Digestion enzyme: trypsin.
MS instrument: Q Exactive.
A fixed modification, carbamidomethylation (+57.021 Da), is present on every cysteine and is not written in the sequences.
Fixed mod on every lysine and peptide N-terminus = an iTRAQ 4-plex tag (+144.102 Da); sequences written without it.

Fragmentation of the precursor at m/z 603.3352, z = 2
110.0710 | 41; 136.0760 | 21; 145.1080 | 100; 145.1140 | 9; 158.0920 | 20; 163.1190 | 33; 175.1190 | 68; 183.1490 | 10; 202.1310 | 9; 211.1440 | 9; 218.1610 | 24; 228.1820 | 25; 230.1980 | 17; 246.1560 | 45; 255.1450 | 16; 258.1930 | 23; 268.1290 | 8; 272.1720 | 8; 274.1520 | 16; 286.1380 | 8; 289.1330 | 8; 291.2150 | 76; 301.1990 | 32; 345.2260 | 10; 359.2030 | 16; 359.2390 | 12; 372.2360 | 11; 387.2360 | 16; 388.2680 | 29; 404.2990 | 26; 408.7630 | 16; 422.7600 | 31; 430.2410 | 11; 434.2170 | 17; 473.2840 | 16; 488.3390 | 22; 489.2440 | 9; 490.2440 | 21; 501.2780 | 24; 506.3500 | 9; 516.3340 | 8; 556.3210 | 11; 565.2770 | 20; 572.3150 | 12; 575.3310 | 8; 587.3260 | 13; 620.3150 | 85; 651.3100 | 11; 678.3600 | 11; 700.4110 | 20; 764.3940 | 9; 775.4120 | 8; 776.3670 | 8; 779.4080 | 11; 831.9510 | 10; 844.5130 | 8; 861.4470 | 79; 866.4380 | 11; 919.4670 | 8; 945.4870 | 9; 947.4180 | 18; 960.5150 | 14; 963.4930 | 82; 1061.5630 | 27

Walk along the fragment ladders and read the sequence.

Precursor: m/z 603.3352; charge: 2+; neutral mass: 1204.656 Da.

y fragments, read from the C-terminus, starting with one water and one proton (19.018):
y1 175.1190: +156.1012 = R
y2 272.1720: +97.0530 = P
y3 359.2030: +87.0310 = S
y5 651.3100: +292.1070 = a gap that may be E + Y (this step gives no order)
y6 764.3940: +113.0840 = L/I
y7 861.4470: +97.0530 = P
y8 960.5150: +99.0680 = V
The last y ion falls 245.15 short of MH+, which corresponds to T with the terminal +144.10

Stepping through the b ions from the N-terminus, beginning from a proton (1.007):
b1 246.1560: +245.1487 = T with the terminal +144.10
b2 345.2260: +99.0700 = V

These steps get as far as TVPL<292.1070>SPR, leaving the gaps open. I and L are not distinguished.

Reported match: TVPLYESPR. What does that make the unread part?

The gap of 292.1070 is YE, calculated 292.106.
The peptide's calculated mass is 1204.657 Da.

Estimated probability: 99%
Peak labels:
imm(Y) 136.0760
whole tag 145.1080
y1-NH3 158.0920
y1 175.1190
a1 218.1610
b1 246.1560
y2-NH3 255.1450
y2 272.1720
b2 345.2260
y3 359.2030
y5 651.3100
b5-H2O 700.4110
y6 764.3940
y7 861.4470
y8 960.5150